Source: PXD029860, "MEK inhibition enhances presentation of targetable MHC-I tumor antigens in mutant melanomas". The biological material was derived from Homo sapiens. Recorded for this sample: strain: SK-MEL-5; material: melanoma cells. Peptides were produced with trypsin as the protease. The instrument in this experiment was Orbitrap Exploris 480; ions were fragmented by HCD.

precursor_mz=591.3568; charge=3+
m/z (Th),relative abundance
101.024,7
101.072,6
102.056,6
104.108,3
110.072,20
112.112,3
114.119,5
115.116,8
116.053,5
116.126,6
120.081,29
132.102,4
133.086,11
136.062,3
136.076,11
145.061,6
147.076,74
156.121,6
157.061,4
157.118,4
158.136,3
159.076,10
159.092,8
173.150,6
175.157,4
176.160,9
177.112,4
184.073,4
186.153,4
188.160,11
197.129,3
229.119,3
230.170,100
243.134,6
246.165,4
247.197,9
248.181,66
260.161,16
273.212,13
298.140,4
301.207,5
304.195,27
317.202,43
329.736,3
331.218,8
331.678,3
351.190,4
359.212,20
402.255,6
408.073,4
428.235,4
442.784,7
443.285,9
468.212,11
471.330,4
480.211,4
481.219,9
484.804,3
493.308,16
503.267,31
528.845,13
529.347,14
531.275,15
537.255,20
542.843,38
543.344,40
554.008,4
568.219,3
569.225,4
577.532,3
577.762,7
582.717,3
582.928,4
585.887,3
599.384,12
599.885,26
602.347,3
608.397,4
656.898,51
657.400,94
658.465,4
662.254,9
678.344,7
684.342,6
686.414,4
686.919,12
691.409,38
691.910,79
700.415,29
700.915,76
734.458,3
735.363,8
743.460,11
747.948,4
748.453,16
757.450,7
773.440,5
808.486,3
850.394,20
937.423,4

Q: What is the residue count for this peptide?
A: Peptide length = 12 residues.

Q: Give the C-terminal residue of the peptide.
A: Glutamine, Q.

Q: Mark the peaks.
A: imm. Q at 101.072, imm. E at 102.056, y1+ at 147.076, intact tag at 230.170, y2-NH3+ at 243.134, y2+ at 260.161, a1+ at 273.212, b1+ at 301.207, b2++ at 329.736, b4++ at 442.784, b5++ at 493.308, b6++ at 542.843, b6++ 13C at 543.344, b7++ at 599.384, b8++ at 656.898, b2+ at 658.465, b9-H2O++ at 691.409, b9++ at 700.415, b10-H2O++ at 747.948

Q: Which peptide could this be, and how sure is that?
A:
  (tmt)-AK(tmt)PETVIDSLLQ (firm)